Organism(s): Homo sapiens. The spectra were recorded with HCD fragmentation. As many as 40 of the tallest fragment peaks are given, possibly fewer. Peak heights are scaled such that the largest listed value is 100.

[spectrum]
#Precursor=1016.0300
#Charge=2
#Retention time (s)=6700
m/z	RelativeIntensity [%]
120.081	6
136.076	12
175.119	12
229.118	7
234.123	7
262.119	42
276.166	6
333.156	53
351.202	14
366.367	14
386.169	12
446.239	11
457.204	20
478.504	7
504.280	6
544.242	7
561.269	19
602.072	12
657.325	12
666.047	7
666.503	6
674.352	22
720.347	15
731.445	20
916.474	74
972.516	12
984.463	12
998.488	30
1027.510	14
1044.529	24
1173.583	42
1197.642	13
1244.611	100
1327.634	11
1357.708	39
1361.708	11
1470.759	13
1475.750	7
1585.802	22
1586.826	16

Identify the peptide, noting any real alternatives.
NFAIDLIAEQPVSEVETR
Assignment confidence: secure
Also possible: nothing close

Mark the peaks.
175.12 y1; 276.17 y2; 504.28 y4; 720.35 y6; 916.47 y8; 1044.53 y9; 1173.58 y10; 1244.61 y11; 1357.71 y12; 1470.76 y13; 1585.80 y14; 262.12 b2; 333.16 b3; 446.24 b4; 561.27 b5; 674.35 b6; 1027.51 y9-NH3; 544.24 b5-NH3; 657.33 b6-NH3; 234.12 a2; 229.12 internal-ID; 120.08 immonium F